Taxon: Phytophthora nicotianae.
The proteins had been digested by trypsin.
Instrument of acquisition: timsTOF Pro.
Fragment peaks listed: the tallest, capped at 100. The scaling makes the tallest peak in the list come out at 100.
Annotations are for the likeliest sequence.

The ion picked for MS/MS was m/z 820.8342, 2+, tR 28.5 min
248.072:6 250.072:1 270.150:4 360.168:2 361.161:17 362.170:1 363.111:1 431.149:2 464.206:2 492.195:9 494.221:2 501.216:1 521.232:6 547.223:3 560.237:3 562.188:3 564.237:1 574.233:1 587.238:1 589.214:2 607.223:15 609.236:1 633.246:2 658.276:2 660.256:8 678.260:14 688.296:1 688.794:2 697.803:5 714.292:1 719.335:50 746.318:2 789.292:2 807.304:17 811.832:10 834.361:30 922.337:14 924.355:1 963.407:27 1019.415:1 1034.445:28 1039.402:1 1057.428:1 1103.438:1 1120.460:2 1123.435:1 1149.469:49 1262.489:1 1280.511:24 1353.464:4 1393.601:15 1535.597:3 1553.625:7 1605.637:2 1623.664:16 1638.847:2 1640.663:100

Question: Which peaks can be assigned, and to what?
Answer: 521.23 (y3 +C[Carbamidomethyl]WR); 719.34 (y5 +PT); 834.36 (y6 +D); 963.41 (y7 +E); 1034.45 (y8 +A); 1149.47 (y9 +D); 1280.51 (y10 +M); 1393.60 (y11 +L); 1553.63 (y12 +C[Carbamidomethyl]); 248.07 (b2 +SC[Carbamidomethyl]); 361.16 (b3 +L); 492.20 (b4 +M); 607.22 (b5 +D); 678.26 (b6 +A); 807.30 (b7 +E); 922.34 (b8 +D); 1262.49 (y10-H2O); 688.30 (y11-H2O²⁺); 688.79 (y11-NH3²⁺); 1535.60 (y12-H2O); 589.21 (b5-H2O); 660.26 (b6-H2O); 789.29 (b7-H2O); 464.21 (a4); 811.83 (parent-H2O²⁺); 1640.66 (parent)

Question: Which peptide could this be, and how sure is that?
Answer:
  SC[Carbamidomethyl]LMDAEDPTC[Carbamidomethyl]WR	99%

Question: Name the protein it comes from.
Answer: CREG2 protein (AM587_10005310, A0A0W8BWI3), residues 138 to 150; it is shared, with other genes numbering 1.

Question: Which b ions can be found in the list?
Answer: b2, b3, b4, b5, b6, b7 and b8.